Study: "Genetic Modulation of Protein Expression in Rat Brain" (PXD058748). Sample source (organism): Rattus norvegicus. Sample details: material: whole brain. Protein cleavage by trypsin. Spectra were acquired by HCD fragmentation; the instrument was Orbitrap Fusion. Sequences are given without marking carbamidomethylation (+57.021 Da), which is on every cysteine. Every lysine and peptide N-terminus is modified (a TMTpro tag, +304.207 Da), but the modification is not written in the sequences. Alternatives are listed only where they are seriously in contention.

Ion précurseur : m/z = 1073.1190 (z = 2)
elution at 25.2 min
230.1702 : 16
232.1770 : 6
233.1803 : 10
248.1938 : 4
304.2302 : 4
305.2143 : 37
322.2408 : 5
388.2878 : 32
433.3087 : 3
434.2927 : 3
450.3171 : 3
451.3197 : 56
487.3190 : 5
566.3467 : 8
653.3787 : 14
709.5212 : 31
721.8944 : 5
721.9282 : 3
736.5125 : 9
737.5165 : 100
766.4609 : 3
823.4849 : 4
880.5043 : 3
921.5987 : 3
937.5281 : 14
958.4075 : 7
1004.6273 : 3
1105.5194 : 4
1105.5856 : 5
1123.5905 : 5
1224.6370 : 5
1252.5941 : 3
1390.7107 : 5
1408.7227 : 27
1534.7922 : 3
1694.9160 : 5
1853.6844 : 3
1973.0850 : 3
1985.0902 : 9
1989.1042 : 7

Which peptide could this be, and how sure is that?
KPSTGEGGGLSDK (0.99)

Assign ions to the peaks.
* 737.5165 = b1
* 451.3197 = y1
* 305.2143 = intact tag
* 709.5212 = a1
* 1408.7227 = y12
* 937.5281 = y7
* 653.3787 = y3
* 566.3467 = y2
* 1224.6370 = y10
* 1123.5905 = y9
* 1390.7107 = y12-H2O
* 1105.5856 = y9-H2O
* 1694.9160 = b12
* 823.4849 = y5
* 880.5043 = y6
* 921.5987 = b3
* 434.2927 = y1-NH3
* 766.4609 = y4
* 433.3087 = y1-H2O

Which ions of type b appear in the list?
b1, b3 and b12.

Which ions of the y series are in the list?
y1, y2, y3, y4, y5, y6, y7, y9, y10 and y12.

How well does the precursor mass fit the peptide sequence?
The m/z should be 1073.1202 in theory, so the error is -1.1 ppm.